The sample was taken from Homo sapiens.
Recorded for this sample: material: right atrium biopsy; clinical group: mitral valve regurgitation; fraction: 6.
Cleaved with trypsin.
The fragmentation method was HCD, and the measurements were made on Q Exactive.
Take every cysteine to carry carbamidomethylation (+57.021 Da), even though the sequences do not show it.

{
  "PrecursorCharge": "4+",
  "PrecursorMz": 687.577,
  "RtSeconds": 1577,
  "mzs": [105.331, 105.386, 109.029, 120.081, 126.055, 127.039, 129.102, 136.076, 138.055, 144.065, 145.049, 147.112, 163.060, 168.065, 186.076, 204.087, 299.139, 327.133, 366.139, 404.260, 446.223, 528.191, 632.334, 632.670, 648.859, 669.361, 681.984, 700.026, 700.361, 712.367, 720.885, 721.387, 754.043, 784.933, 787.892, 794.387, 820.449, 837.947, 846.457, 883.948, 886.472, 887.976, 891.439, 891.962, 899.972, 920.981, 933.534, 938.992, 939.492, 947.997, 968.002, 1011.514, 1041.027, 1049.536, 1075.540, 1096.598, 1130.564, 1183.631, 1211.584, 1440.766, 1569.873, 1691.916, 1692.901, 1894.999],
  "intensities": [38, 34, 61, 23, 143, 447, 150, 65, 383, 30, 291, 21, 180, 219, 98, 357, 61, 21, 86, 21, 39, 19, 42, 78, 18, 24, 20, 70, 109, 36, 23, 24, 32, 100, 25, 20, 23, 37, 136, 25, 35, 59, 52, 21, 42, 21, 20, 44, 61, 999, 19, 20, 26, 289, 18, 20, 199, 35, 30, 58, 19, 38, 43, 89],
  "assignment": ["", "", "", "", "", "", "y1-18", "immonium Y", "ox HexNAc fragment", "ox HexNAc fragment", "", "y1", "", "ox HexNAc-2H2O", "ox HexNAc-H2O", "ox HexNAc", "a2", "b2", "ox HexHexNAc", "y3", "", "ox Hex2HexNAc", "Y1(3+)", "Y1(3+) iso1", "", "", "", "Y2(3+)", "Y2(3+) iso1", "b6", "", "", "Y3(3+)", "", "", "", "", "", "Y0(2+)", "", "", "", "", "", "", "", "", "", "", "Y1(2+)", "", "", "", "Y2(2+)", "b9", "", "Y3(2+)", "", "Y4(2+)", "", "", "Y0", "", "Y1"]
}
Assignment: YYKGSLSYLN(HexNAc2Hex4)VTRK as its M+1 isotope - 90%
Monoisotopic mass: 2745.2743 Da | Matched intensity: 63% | Bonds covered: 5 of 13 | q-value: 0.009 | From protein: Cathepsin D (CTSD, P07339) | Residues: 254-267 | Neutral mass: 2746.279 Da (M+1 peak) | Residues whose order the peaks leave open: K3-L6, S7-L9, N10-V11, T12-R13